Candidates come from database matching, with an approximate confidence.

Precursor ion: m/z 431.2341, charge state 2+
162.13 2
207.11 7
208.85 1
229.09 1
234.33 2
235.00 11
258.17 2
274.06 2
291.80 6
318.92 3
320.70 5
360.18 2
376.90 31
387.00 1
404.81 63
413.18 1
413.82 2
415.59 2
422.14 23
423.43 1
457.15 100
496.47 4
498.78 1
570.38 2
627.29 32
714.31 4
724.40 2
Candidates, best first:
1. FSGLPANR (secure)
Modifications: none | Elemental formula: C38H60N12O11 | Calculated monoisotopic mass: 860.4505 Da | Mass error: +3.7 ppm | Matched intensity: 58% | Bond coverage: 5 of 7 | Protein match: L-lactate dehydrogenase (ldh, A0A2T5IPC0)
Assignments: [(207.11, "a2"), (235.00, "b2"), (274.06, "b3-H2O"), (360.18, "y3"), (422.14, "parent-H2O(2+)"), (457.15, "y4"), (570.38, "y5"), (627.29, "y6"), (714.31, "y7")]

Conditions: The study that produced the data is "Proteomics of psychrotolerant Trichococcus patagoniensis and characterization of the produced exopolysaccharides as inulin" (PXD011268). Organism: Trichococcus patagoniensis. Experimental condition: strain: DSM 18806T; material: cells; treatment: growth at 0 °C; extract: French press lysate, in-gel tryptic digest; fraction: gel slice c. Enzyme: trypsin. Instrument: LTQ Orbitrap (fragmentation by CID). Expect fragment mass errors of up to 0.5 m/z.